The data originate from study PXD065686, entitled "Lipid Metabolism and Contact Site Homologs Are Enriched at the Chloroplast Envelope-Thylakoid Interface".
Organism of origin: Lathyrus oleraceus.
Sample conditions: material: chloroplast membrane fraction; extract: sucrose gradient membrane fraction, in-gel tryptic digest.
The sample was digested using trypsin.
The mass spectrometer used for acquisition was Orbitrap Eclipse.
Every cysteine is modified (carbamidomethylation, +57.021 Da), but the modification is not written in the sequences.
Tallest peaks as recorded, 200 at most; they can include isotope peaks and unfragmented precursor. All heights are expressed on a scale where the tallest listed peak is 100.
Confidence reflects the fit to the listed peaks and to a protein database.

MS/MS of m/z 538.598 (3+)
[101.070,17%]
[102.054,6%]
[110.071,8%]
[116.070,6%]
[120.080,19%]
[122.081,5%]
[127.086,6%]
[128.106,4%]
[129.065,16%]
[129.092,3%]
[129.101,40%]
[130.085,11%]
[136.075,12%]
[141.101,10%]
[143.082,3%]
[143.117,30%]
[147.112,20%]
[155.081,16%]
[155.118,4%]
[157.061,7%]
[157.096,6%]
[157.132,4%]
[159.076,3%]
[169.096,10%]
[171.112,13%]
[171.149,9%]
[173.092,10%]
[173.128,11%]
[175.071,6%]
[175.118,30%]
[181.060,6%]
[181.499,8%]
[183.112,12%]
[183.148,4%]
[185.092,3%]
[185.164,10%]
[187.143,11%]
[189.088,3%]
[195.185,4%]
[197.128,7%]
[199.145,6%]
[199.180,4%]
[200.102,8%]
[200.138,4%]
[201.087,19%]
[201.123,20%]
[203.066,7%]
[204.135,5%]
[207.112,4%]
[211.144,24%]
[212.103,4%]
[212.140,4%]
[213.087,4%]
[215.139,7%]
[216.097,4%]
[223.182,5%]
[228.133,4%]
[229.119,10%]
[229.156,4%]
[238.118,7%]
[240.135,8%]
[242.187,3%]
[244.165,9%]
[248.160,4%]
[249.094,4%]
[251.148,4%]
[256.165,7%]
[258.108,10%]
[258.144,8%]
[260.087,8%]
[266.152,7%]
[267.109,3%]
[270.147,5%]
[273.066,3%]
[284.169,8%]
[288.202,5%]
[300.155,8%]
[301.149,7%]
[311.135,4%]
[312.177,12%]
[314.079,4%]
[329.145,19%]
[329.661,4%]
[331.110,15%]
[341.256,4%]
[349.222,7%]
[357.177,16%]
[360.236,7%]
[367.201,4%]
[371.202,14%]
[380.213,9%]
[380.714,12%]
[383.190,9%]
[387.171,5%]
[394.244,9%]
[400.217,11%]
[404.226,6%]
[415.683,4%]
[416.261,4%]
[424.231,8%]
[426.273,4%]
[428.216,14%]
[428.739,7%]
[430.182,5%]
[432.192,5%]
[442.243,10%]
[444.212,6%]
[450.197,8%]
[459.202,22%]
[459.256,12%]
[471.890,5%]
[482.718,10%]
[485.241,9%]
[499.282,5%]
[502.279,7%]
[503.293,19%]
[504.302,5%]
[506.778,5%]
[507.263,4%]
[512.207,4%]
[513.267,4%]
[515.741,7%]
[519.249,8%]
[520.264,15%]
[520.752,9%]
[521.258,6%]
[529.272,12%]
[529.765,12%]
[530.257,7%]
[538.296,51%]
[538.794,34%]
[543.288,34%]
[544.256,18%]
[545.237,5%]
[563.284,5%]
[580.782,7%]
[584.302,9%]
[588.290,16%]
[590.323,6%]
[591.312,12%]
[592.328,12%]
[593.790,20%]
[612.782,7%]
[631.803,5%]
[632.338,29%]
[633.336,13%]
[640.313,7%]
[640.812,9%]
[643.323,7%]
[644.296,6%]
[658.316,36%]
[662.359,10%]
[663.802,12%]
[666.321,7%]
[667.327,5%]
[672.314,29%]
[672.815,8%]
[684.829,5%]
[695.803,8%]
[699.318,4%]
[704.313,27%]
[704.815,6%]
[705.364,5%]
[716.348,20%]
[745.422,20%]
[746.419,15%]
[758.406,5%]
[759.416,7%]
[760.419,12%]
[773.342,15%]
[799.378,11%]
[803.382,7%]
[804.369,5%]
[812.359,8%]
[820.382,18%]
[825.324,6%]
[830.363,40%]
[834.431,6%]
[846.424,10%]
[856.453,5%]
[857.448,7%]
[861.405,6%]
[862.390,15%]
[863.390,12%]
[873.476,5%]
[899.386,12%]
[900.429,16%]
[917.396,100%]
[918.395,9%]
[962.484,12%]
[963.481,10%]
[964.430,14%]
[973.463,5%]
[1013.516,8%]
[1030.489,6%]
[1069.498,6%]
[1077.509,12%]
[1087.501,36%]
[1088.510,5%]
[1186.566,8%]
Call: AGAEVVGISGDN(+0.98)TASHK (confidence 99%)
Modifications: deamidation on N12
Explained intensity: 34%
Bond coverage: 15 of 16
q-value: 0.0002
From protein: Peroxiredoxin Q, chloroplastic (KIW84_040684, A0A9D5AKE0)
Protein positions: 135-151
Organism: Pisum sativum
Neutral mass: 1612.772 Da
Matched peaks: 147.112 (y1) | 284.169 (y2) | 371.202 (y3) | 442.243 (y4) | 543.288 (y5) | 658.316 (y6) | 329.661 (y6++) | 773.342 (y7) | 387.171 (y7++) | 830.363 (y8) | 415.683 (y8++) | 917.396 (y9) | 459.202 (y9++) | 1030.489 (y10) | 515.741 (y10++) | 1087.501 (y11) | 544.256 (y11++) | 1186.566 (y12) | 593.790 (y12++) | 643.323 (y13++) | 129.065 (b2) | 200.102 (b3) | 329.145 (b4) | 428.216 (b5) | 584.302 (b7) | 129.101 (y1-H2O) | 130.085 (y1-NH3) | 424.231 (y4-H2O) | 640.313 (y6-H2O) | 812.359 (y8-H2O) | 899.386 (y9-H2O) | 450.197 (y9-H2O++) | 1069.498 (y11-H2O) | 311.135 (b4-H2O) | 101.070 (a2) | 301.149 (a4) | 400.217 (a5) | 240.135 (GIS-H2O internal) | 256.165 (VVG internal) | 258.108 (GAE internal) | 258.144 (GIS internal) | 260.087 (SGD internal) | 300.155 (AEV internal) | 357.177 (GAEV internal) | 102.054 (imm. E) | 110.071 (imm. H) | 918.395 (y9 isotope) | 1088.510 (y11 isotope)